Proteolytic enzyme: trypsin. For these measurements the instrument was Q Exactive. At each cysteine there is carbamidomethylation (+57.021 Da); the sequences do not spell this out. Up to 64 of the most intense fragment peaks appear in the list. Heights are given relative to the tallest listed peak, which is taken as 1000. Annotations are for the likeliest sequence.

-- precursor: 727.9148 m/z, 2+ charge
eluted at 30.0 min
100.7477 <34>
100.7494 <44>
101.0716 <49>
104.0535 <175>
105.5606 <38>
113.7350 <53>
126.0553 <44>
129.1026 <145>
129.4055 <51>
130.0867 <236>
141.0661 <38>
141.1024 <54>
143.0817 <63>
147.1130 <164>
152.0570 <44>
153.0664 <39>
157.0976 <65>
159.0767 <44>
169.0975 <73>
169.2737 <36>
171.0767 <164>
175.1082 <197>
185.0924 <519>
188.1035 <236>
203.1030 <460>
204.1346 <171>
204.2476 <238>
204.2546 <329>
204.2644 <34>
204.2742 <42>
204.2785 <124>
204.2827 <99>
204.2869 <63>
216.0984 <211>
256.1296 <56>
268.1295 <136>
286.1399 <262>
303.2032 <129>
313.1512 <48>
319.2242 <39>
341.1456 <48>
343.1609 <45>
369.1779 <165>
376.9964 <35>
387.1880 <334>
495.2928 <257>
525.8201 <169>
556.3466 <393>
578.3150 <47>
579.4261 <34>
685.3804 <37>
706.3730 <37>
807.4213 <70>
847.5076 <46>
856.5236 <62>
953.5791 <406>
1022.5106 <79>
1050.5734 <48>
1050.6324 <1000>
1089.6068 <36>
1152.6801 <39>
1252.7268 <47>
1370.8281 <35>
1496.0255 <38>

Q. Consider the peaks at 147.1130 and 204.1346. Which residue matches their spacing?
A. Gap 57.0216: glycine (G), residue mass 57.0215.

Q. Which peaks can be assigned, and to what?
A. 129.1026 is y1-H2O+ | 130.0867 is y1-NH3+ | 141.1024 is internal PA-CO | 147.1130 is y1+ | 157.0976 is internal GV | 169.0975 is internal PA | 175.1082 is a2+ | 185.0924 is b2-H2O+ | 203.1030 is b2+ | 204.1346 is y2+ | 286.1399 is b3-H2O+ | 303.2032 is y3+ | 387.1880 is b4-H2O+ | 495.2928 is internal PPATK | 525.8201 is y11++ | 556.3466 is y6+ | 856.5236 is y9+ | 953.5791 is y10+ | 1050.6324 is y11+ | 1252.7268 is y13+

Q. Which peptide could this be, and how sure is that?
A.
- TTTTPPATKPGVVGK | 0.99

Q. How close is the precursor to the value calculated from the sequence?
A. The calculated m/z comes out at 727.9143, for an error of +0.7 ppm.